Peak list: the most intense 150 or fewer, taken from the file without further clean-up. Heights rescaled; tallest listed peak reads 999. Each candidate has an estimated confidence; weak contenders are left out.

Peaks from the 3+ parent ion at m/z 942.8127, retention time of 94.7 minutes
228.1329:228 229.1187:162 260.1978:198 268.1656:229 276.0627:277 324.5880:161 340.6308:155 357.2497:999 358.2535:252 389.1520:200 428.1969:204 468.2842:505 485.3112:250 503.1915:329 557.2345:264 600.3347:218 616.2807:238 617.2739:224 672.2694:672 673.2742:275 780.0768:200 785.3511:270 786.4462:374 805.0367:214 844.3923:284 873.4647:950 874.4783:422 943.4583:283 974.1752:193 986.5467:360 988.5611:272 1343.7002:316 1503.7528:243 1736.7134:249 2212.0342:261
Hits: {"NLC(cam)DLIDLVPGLC(cam)EDLLSSVDQPLK": 0.99}
PTMs: carbamidomethylation on C3 and carbamidomethylation on C13; Molecular formula: C122H204N30O42S2; Explained intensity: 71%; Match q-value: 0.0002; Protein: F-actin-capping protein subunit beta (RRG08_039129, A0AAE0YN52); Observed mass: 2825.416 Da
Assignments: b2 228.1329, int. DL 229.1187, y2 260.1978, int. PGL 268.1656, int. C(cam)D 276.0627, y3 357.2497, y3 iso1 358.2535, int. LC(cam)D 389.1520, int. PGLC(cam) 428.1969, y4-NH3 468.2842, y4 485.3112, b4 503.1915, y5 600.3347, b5 616.2807, int. PGLC(cam)ED 672.2694, int. PGLC(cam)ED iso1 673.2742, y7 786.4462, b7 844.3923, y8 873.4647, y9 986.5467, y12 1343.7002, y13 1503.7528

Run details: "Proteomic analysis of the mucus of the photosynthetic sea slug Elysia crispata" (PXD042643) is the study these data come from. The biological material was derived from Elysia crispata. The digest was prepared with trypsin. Fragmentation: HCD; instrument: Q Exactive.